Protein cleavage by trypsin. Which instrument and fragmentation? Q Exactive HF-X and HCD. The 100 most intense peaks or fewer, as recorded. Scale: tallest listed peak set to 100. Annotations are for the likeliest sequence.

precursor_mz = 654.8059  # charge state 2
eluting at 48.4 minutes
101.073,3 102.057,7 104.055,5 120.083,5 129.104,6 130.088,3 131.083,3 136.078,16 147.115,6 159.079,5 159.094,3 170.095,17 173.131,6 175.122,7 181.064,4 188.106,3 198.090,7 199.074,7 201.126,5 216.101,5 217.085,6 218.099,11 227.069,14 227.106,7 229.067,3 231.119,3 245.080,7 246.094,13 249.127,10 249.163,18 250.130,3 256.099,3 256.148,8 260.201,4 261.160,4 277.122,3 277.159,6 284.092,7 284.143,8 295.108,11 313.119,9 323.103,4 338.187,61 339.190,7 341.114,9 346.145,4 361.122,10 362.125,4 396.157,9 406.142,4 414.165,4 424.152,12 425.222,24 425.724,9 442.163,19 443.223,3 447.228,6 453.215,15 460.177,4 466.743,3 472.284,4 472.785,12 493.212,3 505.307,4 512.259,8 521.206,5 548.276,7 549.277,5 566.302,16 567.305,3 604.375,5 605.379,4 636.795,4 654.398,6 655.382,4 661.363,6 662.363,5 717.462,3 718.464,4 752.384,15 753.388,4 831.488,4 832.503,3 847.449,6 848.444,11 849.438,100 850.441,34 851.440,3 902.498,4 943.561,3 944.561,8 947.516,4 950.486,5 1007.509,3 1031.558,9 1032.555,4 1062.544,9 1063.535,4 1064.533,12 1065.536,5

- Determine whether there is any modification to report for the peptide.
  Yes, the following: deamidation on N2.

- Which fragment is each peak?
  - y1, 175.12
- y2, 338.19
- y3, 453.22
- y4, 566.30
- y5, 752.38
- y6, 849.44
- y6²⁺, 425.22
- y7, 950.49
- y8, 1007.51
- y9, 1064.53
- b2, 245.08
- b5, 460.18
- y7-H2O²⁺, 466.74
- b2-H2O, 227.07
- b3-H2O, 284.09
- b4-H2O, 341.11
- b5-H2O, 442.16
- a1, 102.06
- a2, 217.09
- internal GT-CO, 131.08
- internal GT, 159.08
- internal GGT-H2O, 198.09
- internal GGT, 216.10
- internal PW-CO, 256.15
- internal PW, 284.14
- internal PWLD, 512.26
- Y immonium, 136.08
- W immonium, 159.09
- y2+i, 339.19
- y6²⁺+i, 425.72
- y4+i, 567.31
- y5+i, 753.39
- y6+i, 850.44
- y6+2i, 851.44
- y9+i, 1065.54

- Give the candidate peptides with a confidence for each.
  - EN(+0.98)GGTPWLDYR: almost certain, 98%

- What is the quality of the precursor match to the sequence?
  A theoretical m/z of 654.7964 puts the error at +14.5 ppm.

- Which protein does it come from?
  Peptidyl-prolyl cis-trans isomerase (BTBSAS_220004, A0A1D2LSK3, Brochothrix thermosphacta), residues 145 to 155.

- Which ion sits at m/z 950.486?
  m/z 950.486 is due to y7, that is, the last 7 residues (TPWLDYR), charge 1+.